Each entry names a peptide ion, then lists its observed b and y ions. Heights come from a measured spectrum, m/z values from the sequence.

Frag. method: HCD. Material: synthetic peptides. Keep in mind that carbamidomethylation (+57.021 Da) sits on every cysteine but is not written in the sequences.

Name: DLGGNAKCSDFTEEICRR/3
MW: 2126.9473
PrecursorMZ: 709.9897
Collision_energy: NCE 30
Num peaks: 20
175.119 4 y1
229.118 10 b2
286.140 3 b3
302.671 1 y4²⁺
343.161 3 b4
367.192 2 y5²⁺
482.237 1 y7²⁺
555.772 18 y8²⁺
604.335 1 y4
613.285 3 y9²⁺
656.336 2 b7
656.801 17 y10²⁺
698.296 4 b13²⁺
736.816 61 y11²⁺
800.864 3 y12²⁺
893.404 21 y14²⁺
921.915 34 y15²⁺
950.425 100 y16²⁺
1018.426 1 b10
1110.536 3 y8

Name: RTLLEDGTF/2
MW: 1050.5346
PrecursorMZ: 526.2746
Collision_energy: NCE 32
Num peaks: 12
166.086 100 y1
258.156 2 b2
267.134 13 y2
307.187 2 b5²⁺
364.701 2 b6²⁺
371.240 14 b3
443.735 4 b8²⁺
484.324 31 b4
613.367 35 b5
728.394 39 b6
785.415 48 b7
886.463 41 b8

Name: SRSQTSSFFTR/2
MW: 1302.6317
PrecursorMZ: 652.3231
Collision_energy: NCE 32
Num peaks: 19
175.119 62 y1
244.140 29 b2
276.167 10 y2
331.172 14 b3
423.235 11 y3
459.231 8 b4
565.267 5 b10²⁺
570.303 12 y4
608.807 8 y10²⁺
647.311 9 b6
657.336 21 y5
734.343 24 b7
744.367 44 y6
845.415 74 y7
881.411 62 b8
973.474 21 y8
1028.480 36 b9
1060.506 100 y9
1129.527 30 b10

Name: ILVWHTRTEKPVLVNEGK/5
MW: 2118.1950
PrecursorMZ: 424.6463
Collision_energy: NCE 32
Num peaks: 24
147.113 63 y1
204.134 100 y2
224.114 5 y4²⁺
227.175 58 b2
273.648 4 y5²⁺
326.244 5 b3
333.177 32 y3
405.231 4 y11³⁺
422.244 5 b10³⁺
428.250 24 y8²⁺
447.220 90 y4
504.293 6 b8²⁺
536.634 30 y14³⁺
546.288 65 y5
568.814 16 b9²⁺
598.660 30 y15³⁺
631.683 5 y16³⁺
632.862 9 b10²⁺
659.372 47 y6
730.922 13 b12²⁺
735.917 14 y13²⁺
758.441 13 y7
804.447 12 y14²⁺
855.493 18 y8

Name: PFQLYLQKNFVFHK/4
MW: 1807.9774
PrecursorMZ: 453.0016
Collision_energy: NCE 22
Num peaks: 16
373.187 42 b3
387.557 11 y9³⁺
431.240 74 y3
460.261 11 y7²⁺
486.271 63 b4
522.293 11 y12³⁺
524.290 42 y8²⁺
530.309 11 y4
566.811 32 b9²⁺
571.315 16 y13³⁺
580.832 100 y9²⁺
640.345 37 b10²⁺
649.334 32 b5
662.364 21 y10²⁺
718.906 5 y11²⁺
791.420 5 y6

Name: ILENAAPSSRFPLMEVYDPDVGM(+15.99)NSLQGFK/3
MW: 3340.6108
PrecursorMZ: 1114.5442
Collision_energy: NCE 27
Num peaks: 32
147.113 8 y1
227.175 21 b2
351.203 24 y3
356.218 8 b3
479.261 13 y4
499.242 24 y9²⁺
541.298 32 b5
592.345 8 y5
612.335 37 b6
654.816 76 y12²⁺
679.377 8 y6
698.883 11 b13²⁺
712.330 11 y13²⁺
764.403 8 b14²⁺
793.420 11 y7
828.924 18 b15²⁺
878.459 8 b16²⁺
940.456 5 y8
997.477 50 y9
1078.506 5 y19²⁺
1096.546 45 y10
1186.621 18 b11
1211.573 8 y11
1308.625 100 y12
1365.649 11 y24²⁺
1423.652 74 y13
1436.686 8 y26²⁺
1493.707 16 y27²⁺
1524.726 8 b28²⁺
1586.716 11 y14
1814.827 5 y16
1918.973 5 b17

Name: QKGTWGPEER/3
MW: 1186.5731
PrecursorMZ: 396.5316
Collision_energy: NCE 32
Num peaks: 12
175.119 43 y1
265.632 87 y4²⁺
294.143 9 y5²⁺
304.162 70 y2
314.182 3 b3
433.204 82 y3
466.217 1 y8²⁺
530.257 100 y4
587.278 84 y5
658.331 1 b6
773.358 7 y6
931.427 3 y8

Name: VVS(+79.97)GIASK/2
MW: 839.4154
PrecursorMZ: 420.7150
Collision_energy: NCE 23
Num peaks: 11
147.113 4 y1
199.144 38 b2
234.145 6 y2
305.182 12 y3
366.142 5 b3
371.181 26 y7²⁺
418.266 2 y4
475.287 11 y5
536.248 2 b5
642.286 100 y6
741.354 19 y7

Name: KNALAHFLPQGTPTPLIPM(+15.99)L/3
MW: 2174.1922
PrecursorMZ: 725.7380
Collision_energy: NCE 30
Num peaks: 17
132.102 8 y1
279.137 11 y2
376.190 100 y3
489.274 2 y4
498.303 1 b5
635.362 2 b6
639.851 5 b12²⁺
688.378 2 b13²⁺
738.902 6 b14²⁺
782.431 3 b7
787.428 3 b15²⁺
843.970 12 b16²⁺
895.515 9 b8
900.512 5 b17²⁺
1120.626 2 b10
1278.695 3 b12
1476.796 2 b14

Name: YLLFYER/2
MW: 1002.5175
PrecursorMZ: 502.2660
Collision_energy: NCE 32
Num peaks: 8
175.119 10 y1
277.155 23 b2
304.162 2 y2
390.239 1 b3
467.225 16 y3
614.293 45 y4
727.377 100 y5
840.461 17 y6

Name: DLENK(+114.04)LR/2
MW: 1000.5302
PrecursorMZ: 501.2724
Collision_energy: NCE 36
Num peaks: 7
175.119 24 y1
229.118 23 b2
288.203 22 y2
358.161 2 b3
530.341 15 y3
644.384 65 y4
773.426 100 y5

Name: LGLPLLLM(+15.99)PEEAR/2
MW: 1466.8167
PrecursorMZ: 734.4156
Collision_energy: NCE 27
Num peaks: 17
171.113 1 b2
246.156 3 y2
284.197 3 b3
381.250 3 b4
487.752 1 y8²⁺
494.334 6 b5
592.821 100 y10²⁺
601.294 18 y5
607.418 8 b6
649.363 7 y11²⁺
720.502 2 b7
748.329 13 y6
861.413 17 y7
867.537 3 b8
974.498 9 y8
1087.582 3 y9
1184.634 12 y10